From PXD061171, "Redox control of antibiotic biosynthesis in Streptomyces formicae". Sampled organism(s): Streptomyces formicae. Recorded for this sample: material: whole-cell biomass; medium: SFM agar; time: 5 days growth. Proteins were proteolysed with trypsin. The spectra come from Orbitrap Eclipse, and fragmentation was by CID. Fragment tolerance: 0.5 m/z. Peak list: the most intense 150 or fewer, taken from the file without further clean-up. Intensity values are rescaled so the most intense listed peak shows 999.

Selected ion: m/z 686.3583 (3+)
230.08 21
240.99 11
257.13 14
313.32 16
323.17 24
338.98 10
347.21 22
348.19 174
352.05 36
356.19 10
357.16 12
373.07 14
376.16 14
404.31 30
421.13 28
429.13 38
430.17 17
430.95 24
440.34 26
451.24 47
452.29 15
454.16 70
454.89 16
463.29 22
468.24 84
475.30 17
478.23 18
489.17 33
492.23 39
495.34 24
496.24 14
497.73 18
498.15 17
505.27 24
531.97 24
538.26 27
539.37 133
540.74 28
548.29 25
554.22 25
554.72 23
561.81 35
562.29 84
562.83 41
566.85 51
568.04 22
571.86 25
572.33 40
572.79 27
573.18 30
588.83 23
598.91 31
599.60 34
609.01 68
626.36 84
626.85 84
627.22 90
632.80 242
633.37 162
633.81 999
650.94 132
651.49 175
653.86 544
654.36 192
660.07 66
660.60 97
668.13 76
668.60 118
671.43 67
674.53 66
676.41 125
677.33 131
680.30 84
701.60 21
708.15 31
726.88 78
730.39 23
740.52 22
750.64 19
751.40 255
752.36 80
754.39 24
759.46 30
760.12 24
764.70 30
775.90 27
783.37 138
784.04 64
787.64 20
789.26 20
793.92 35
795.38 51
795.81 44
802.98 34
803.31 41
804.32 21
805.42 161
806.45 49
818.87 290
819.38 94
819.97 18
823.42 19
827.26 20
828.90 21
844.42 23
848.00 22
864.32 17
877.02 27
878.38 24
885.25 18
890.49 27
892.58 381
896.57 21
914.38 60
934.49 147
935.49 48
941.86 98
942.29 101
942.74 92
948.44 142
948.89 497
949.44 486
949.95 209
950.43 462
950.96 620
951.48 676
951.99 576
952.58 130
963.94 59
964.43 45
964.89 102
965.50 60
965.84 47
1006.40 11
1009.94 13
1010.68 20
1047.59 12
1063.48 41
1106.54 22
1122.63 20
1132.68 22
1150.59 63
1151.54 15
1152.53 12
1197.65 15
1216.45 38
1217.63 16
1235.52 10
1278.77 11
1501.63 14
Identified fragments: 421.13 is y3 +FVR, 492.23 is y4 +A, 676.41 is y6 +AL, 805.42 is y7 +E, 934.49 is y8 +E, 1063.48 is y9 +E, 1150.59 is y10 +S, 653.86 is y11^2 +R, 760.12 is y13^2 +PD, 795.38 is y14^2 +A, 468.24 is b1 +(+304.21)-Y, 539.37 is b2 +A, 751.40 is b4 +PD, 562.29 is b7^2 +RSE, 627.22 is b8^2 +E, 726.88 is b10^2 +EA, 783.37 is b11^2 +L, 818.87 is b12^2 +A, 892.58 is b13^2 +F, 942.29 is b14^2 +V, 890.49 is b5-NH3, 440.34 is a1, 680.30 is p-H2O^3, 752.36 is b4 isotope, 806.45 is y7 isotope, 935.49 is y8 isotope, 1151.54 is y10 isotope
Possible sequences: {"(+304.21)-YAPDRSEEEALAFVR": "99%"}
Modified residues: a TMTpro tag on the N-terminus
Theoretical neutral mass: 2056.0550 Da
Precursor mass error: -0.9 ppm
Explained intensity: 25%
Bonds covered: 13 of 14
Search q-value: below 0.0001
Protein match: Succinyl-diaminopimelate desuccinylase (KY5_5245, A0A291QFM9)
Taxon: Streptomyces formicae
Measured neutral mass: 2056.053 Da